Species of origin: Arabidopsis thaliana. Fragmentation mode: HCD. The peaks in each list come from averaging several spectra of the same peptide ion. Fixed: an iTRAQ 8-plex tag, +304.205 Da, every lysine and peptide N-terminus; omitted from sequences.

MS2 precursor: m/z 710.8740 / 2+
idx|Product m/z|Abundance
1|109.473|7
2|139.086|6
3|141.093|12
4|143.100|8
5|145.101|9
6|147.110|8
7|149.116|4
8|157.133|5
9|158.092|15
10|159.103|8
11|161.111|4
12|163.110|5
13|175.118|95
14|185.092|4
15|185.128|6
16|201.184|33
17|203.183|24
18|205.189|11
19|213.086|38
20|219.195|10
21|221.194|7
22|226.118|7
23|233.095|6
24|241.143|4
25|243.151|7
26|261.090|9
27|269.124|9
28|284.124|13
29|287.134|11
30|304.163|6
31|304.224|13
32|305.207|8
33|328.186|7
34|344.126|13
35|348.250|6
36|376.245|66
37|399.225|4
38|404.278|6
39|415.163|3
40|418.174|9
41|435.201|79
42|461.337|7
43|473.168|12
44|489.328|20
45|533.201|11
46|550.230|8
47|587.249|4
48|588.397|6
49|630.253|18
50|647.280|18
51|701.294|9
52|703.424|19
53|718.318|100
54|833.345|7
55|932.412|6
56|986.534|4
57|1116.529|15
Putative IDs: {"ALVDAPDMER": 0.99}
PTMs: only the fixed ones | Elemental formula: C53[13C]7H101N16[15N]O20S | Share of listed intensity explained: 73% | Order taken from the database: none
Peak identities:
718.318 y6
175.118 y1
435.201 y3
376.245 b1
213.086 internal-PD
489.328 b2
703.424 b4
630.253 y5-NH3
647.280 y5
158.092 y1-NH3
284.124 internal-DAP
344.126 internal-PDM
473.168 internal-PDME
533.201 y4-NH3
287.134 y2-NH3
261.090 internal-ME
418.174 y3-NH3
701.294 y6-NH3
305.207 intact tag
550.230 y4
833.345 y7
461.337 a2
328.186 internal-LVD
304.163 y2
348.250 a1
588.397 b3
233.095 internal-ME-CO
932.412 y8
399.225 internal-LVDA
185.092 internal-PD-CO
986.534 b7
415.163 internal-APDM